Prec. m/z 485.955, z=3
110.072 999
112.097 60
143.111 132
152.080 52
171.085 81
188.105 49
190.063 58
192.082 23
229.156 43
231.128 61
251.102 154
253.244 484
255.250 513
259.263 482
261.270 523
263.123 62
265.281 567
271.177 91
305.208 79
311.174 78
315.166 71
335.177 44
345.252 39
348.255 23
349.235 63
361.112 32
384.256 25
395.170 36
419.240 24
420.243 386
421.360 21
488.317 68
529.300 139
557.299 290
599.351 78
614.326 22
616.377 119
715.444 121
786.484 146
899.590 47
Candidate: (+304.21)-DHLAVQSLIR
Posterior probability: 99%
Next best: -
PTMs: a TMTpro tag on the N-terminus; Calculated mass: 1454.8530 Da; Observed mass: 1454.843 Da; Order not shown by the fragments: S7-R10
Explained peaks:
ion	m/z
immonium H	110.07
y2-NH3	271.18
int. VQS	315.17
y3-NH3	384.26
b1	420.24
y4	488.32
a2	529.30
b2	557.30
y5-NH3	599.35
y5	616.38
y6	715.44
y7	786.48

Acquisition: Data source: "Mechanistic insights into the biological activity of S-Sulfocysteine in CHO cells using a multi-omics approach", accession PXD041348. This sample is of Cricetulus griseus origin. The sample: run type: fraction series; strain: CHO-K1 GS; material: cells; extract: tryptic peptides, high pH reversed-phase fraction; fraction: fraction 3. Protease: trypsin. The experiment used timsTOF Pro as its mass spectrometer.